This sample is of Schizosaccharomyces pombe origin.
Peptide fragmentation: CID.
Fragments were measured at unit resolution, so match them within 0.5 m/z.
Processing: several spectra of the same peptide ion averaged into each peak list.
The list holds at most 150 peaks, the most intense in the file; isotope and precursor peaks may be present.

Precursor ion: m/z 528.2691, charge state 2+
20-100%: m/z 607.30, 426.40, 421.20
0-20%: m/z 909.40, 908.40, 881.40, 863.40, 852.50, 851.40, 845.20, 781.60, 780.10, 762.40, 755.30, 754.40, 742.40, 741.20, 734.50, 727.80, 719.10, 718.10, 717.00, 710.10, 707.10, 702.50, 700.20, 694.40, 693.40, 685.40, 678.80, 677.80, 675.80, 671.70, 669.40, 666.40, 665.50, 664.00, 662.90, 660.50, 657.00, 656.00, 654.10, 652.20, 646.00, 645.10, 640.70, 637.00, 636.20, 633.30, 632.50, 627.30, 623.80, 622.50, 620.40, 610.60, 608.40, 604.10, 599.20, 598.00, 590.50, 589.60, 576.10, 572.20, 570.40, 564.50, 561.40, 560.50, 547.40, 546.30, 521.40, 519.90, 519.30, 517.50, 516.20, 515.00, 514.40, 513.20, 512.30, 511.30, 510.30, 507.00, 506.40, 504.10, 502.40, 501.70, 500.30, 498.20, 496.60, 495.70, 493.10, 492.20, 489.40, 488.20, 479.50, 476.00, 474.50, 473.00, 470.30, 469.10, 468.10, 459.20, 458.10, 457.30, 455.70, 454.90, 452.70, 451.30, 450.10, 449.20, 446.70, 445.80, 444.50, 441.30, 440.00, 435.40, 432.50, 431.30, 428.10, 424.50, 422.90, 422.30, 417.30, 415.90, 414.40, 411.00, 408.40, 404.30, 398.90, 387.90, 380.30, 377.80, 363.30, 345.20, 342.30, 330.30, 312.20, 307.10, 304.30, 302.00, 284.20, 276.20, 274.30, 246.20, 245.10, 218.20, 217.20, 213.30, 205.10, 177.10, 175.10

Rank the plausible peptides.
  FGPFPFSTR, 99%

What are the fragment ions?
302.00 → b3
304.30 → y5(2+)
363.30 → y3
377.80 → y6(2+)
421.20 → a4
426.40 → y7(2+)
449.20 → b4
450.10 → b4+i
454.90 → y8(2+)
510.30 → y4
511.30 → y4+i
519.30 → parent-H2O(2+)
607.30 → y5
608.40 → y5+i
693.40 → b6
694.40 → b6+i
754.40 → y6
755.30 → y6+i
851.40 → y7
852.50 → y7+i
908.40 → y8
909.40 → y8+i

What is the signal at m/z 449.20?
Identity of m/z 449.20: b4 - the first 4 residues (FGPF), charge 1+.

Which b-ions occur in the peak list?
b3, b4 and b6.

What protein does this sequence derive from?
Curved DNA-binding protein (cdb4, Q09184), residues 275 to 283.

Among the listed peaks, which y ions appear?
y3, y4, y5, y6, y7 and y8.